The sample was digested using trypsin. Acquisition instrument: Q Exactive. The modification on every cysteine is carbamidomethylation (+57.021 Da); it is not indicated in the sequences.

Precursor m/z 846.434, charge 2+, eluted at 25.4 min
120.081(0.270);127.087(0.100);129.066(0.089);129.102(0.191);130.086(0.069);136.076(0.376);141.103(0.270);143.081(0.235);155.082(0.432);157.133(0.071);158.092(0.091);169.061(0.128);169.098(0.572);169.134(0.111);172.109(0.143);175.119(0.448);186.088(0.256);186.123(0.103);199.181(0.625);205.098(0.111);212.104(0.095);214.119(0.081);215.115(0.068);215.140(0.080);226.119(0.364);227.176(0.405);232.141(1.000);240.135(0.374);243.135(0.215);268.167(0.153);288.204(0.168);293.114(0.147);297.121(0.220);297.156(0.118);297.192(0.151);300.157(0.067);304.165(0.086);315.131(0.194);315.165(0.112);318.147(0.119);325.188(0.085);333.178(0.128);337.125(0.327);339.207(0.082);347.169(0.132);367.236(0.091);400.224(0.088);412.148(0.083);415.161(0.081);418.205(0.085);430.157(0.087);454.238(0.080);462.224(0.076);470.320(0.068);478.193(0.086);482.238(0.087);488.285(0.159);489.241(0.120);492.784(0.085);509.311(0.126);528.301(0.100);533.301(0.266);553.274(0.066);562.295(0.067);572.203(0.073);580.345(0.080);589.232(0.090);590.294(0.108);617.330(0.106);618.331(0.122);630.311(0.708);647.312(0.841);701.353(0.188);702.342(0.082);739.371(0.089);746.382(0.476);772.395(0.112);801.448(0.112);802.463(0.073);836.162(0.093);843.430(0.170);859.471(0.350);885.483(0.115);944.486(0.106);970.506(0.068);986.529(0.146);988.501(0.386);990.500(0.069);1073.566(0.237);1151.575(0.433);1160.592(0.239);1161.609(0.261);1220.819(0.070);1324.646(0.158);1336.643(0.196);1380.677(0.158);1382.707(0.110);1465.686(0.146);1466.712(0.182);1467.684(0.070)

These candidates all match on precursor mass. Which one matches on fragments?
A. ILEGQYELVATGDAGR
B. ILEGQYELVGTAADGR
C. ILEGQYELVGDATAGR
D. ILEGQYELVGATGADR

(B)
Series b and y, matched ions: 11 for A, 14 for B, 11 for C and 11 for D.

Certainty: 99%
Peak labels: 136.076 = Y immonium; 158.092 = y1-NH3; 175.119 = y1; 199.181 = a2; 215.115 = y2-NH3; 227.176 = b2; 232.141 = y2; 297.121 = int(EGQ-H2O); 300.157 = int(LEG); 315.131 = int(EGQ); 347.169 = y3; 418.205 = y4; 478.193 = int(EGQY); 489.241 = y5; 590.294 = y6; 647.312 = y7; 746.382 = y8; 859.471 = y9; 970.506 = y10-H2O; 988.501 = y10; 1151.575 = y11; 1336.643 = y13; 1465.686 = y14